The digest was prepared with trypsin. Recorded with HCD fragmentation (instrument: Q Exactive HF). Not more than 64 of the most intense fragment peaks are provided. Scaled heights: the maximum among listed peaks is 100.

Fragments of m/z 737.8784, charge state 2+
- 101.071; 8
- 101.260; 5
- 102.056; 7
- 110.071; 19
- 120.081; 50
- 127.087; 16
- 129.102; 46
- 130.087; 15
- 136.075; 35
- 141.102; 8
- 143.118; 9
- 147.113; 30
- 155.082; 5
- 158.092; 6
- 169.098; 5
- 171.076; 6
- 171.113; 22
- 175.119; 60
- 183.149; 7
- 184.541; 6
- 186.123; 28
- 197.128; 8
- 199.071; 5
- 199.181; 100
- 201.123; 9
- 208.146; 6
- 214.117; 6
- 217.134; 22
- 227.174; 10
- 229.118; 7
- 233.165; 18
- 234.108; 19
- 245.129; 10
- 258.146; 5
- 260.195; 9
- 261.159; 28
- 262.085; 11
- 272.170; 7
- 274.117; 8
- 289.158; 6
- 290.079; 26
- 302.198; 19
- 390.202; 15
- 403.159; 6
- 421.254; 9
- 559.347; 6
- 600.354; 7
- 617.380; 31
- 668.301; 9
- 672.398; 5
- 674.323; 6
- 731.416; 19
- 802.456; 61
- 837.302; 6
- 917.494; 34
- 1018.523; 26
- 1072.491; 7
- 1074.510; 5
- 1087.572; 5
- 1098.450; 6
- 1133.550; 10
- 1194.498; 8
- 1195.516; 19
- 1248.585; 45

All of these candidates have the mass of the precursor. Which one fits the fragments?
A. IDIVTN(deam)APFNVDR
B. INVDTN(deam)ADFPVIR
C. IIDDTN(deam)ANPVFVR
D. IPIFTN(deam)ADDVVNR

Final answer: C, IIDDTN(deam)ANPVFVR. Number of matched b and y ions: 3 for A, 1 for B, 10 for C and 2 for D.

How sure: firm
Interpreted peaks:
Imm-F: 120.081
y(1)-NH3+: 158.092
y(1)+: 175.119
int(PV): 197.128
a(2)+: 199.181
int(ID-CO): 201.123
b(2)+: 227.174
int(ID): 229.118
y(3)+: 421.254
y(5)-NH3+: 600.354
y(5)+: 617.380
y(6)+: 731.416
y(7)+: 802.456
y(8)+: 917.494
y(9)+: 1018.523
y(10)+: 1133.550
y(11)+: 1248.585